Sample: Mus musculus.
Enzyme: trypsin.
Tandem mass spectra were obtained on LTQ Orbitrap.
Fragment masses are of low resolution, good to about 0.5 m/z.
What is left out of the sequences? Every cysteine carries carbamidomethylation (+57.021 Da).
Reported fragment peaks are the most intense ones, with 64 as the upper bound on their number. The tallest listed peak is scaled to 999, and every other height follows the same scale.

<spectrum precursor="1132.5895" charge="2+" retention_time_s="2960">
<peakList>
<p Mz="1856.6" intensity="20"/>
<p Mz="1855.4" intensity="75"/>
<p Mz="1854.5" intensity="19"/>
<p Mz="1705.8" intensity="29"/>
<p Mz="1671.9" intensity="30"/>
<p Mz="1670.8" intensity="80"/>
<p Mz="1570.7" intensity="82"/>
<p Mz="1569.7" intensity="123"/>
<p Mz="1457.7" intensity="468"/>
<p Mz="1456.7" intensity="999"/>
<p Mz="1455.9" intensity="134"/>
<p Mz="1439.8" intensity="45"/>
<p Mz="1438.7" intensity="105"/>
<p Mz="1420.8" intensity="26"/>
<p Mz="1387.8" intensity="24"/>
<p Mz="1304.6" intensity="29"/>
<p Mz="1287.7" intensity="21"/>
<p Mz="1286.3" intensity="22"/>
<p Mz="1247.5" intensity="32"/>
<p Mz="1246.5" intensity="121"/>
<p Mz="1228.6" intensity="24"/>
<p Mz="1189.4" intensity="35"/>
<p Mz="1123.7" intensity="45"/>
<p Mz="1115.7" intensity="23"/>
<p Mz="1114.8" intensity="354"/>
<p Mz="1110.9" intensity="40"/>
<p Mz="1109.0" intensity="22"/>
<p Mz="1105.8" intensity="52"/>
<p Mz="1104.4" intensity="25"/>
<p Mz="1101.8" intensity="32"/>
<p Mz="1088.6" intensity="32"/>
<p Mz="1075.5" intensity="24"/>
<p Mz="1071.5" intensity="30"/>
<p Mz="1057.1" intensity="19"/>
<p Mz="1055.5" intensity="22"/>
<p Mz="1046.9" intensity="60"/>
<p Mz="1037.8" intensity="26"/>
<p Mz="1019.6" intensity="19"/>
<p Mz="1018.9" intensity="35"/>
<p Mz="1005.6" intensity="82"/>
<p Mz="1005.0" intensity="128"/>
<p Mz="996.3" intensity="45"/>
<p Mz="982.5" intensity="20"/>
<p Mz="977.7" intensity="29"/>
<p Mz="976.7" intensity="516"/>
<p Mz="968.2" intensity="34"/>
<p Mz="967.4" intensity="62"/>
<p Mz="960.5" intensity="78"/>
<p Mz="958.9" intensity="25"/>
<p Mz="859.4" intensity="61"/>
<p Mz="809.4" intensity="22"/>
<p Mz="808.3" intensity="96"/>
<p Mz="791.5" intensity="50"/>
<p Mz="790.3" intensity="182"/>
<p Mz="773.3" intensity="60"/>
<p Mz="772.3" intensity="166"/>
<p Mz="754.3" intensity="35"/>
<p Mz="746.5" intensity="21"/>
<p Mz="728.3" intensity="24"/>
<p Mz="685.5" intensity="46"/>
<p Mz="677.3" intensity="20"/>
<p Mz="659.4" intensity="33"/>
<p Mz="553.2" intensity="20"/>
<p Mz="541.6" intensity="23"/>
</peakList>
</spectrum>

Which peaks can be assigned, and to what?
y7 (685.5), y8 (772.3), y9 (859.4), y10 (960.5), y11 (1088.6), y12 (1189.4), y13 (1246.5), y15 (1456.7), y16 (1569.7), y17 (1670.8), y20(2+) (976.7), y21(2+) (1005.0), y22(2+) (1055.5), b9 (808.3), b12 (1075.5), b14 (1304.6), y8-H2O (754.3), y11-NH3 (1071.5), y13-H2O (1228.6), y15-H2O (1438.7), b8-H2O (677.3), b9-H2O (790.3), b14-NH3 (1287.7), b15-H2O (1387.8), b19-H2O (1705.8), parent-H2O(2+) (1123.7), y8 13C (773.3), b9-H2O 13C (791.5), b9 13C (809.4), y13 13C (1247.5), y15-H2O 13C (1439.8), y15 13C (1457.7), y16 13C (1570.7), y17 13C (1671.9)

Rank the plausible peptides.
GPTGPPSTLPLGTQTSSGSSTLSK(+6)
Confidence in the match: very strong, 99%